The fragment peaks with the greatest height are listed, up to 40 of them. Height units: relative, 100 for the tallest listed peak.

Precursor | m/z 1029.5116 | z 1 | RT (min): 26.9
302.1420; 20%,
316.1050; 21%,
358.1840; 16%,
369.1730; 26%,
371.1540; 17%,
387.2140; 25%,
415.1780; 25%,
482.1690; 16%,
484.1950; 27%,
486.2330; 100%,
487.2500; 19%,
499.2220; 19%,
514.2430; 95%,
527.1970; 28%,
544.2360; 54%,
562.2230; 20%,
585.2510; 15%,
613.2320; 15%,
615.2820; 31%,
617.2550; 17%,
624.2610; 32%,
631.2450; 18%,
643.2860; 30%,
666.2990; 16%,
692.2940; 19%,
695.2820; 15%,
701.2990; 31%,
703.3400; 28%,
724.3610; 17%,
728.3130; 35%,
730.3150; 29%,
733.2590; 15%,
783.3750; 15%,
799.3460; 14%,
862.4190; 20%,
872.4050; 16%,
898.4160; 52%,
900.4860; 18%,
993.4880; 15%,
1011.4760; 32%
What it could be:
1. GEEVVESPAL: very high
PTMs: none
Elemental formula: C44H72N10O18
Bonds covered: 6 of 9
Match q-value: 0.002
Precursor neutral mass: 1028.504 Da
Residues the ladder does not order: G1-E3, P8-A9
Identified fragments: 514.2430 b5, 898.4160 b9, 1011.4760 precursor-H2O, 615.2820 a6, 643.2860 b6, 730.3150 b7, 415.1780 b4, 387.2140 y4, 316.1050 b3

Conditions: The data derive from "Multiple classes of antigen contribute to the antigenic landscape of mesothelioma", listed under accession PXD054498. The sample originates from Homo sapiens. Recorded for this sample: material: pleural effusion cells; clinical group: epithelioid malignant pleural mesothelioma; extract: HLA class I peptides (W6/32 immunoprecipitation). Proteolytic digestion was not part of the sample preparation. MS used: Bruker Daltonics timsTOF series.